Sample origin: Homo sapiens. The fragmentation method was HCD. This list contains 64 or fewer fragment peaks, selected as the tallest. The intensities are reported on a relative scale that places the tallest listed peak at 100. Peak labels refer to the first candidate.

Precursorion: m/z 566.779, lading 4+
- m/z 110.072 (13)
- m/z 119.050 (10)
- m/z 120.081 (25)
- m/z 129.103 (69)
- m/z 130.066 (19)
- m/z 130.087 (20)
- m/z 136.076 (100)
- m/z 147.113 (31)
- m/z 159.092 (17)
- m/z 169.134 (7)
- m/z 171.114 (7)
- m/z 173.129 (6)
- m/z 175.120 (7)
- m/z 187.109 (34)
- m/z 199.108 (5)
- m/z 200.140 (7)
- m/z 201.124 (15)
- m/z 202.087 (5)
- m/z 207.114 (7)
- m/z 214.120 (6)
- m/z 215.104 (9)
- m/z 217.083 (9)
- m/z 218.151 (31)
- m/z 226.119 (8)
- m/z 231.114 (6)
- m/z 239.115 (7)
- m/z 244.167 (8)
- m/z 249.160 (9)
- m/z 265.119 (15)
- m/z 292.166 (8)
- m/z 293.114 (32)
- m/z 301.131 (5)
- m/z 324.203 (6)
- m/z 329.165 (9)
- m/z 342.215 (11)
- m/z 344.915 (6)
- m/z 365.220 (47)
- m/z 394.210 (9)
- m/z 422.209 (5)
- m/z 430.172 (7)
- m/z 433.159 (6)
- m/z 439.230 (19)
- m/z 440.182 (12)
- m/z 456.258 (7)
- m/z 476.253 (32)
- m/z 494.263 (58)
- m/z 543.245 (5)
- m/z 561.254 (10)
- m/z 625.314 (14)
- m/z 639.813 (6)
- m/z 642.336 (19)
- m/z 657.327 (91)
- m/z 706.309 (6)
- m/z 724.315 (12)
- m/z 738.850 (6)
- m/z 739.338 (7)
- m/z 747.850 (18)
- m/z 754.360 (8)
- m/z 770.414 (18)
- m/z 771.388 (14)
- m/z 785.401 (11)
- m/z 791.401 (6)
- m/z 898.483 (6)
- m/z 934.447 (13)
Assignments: y1 = 147.113 | y2 = 218.151 | y3 = 365.220 | y4 = 494.263 | y5 = 657.327 | y5^2 = 329.165 | y6 = 770.414 | b3 = 342.215 | b4 = 456.258 | b5 = 642.336 | b6 = 771.388 | b7 = 934.447 | b10^2 = 639.813 | b12^2 = 747.850 | y1-H2O = 129.103 | y1-NH3 = 130.087 | y2-H2O = 200.140 | y2-NH3 = 201.124 | y4-H2O = 476.253 | b2-NH3 = 226.119 | b3-H2O = 324.203 | b4-NH3 = 439.230 | b5-NH3 = 625.314 | b6-NH3 = 754.360 | b12-H2O^2 = 738.850 | b12-NH3^2 = 739.338 | int(NV) = 214.120 | int(TD) = 217.083 | int(EY-CO) = 265.119 | int(YK) = 292.166 | int(EY) = 293.114 | int(NW) = 301.131 | int(NWE) = 430.172 | int(TDTD) = 433.159 | int(YEF) = 440.182 | F immonium = 120.081 | Y immonium = 136.076 | W immonium = 159.092
Likeliest peptide: KNVNWEYKTDTDLYEFAK (very high)
Elemental formula: C104H150N24O33; Backbone bonds with an ion: 12 of 17